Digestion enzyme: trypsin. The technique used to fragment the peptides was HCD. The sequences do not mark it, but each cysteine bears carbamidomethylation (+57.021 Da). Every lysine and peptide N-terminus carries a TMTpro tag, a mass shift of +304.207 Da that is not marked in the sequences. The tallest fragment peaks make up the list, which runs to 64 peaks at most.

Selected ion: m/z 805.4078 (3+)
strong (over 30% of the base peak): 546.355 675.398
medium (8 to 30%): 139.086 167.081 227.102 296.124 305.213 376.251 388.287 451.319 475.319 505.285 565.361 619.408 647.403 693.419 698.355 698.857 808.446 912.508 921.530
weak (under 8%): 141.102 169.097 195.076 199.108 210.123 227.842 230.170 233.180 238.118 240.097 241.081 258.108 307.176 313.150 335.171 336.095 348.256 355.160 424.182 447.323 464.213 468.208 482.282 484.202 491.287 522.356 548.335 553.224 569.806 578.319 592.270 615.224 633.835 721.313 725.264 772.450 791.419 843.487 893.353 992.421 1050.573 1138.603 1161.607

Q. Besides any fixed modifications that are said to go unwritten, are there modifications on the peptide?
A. Yes. On the peptide: phosphorylation on S7.

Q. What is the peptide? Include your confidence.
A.
1. AVAEPAS[Phospho]PEQELDQNK | secure, 99%

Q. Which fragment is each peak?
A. {"b4": 675.398, "b3": 546.355, "y4": 808.446, "y1": 451.319, "b2": 475.319, "y2": 565.361, "b1": 376.251, "b7-H3PO4": 912.508, "y3": 693.419, "y5": 921.530, "a4": 647.403, "tag ion": 305.213, "int(EP)": 227.102, "y6": 1050.573, "int(PEQ)": 355.160, "int(EQ)": 258.108, "b6": 843.487, "a1": 348.256, "int(EP-CO)": 199.108, "b9-H3PO4": 1138.603, "y4-NH3": 791.419, "int(EQ-H2O)": 240.097, "b5": 772.450, "int(PEQE)": 484.202, "a2": 447.323, "int(PA)": 169.097, "y7-NH3": 1161.607, "y2-NH3": 548.335, "int(PA-CO)": 141.102, "int(PAS[Phospho])": 336.095}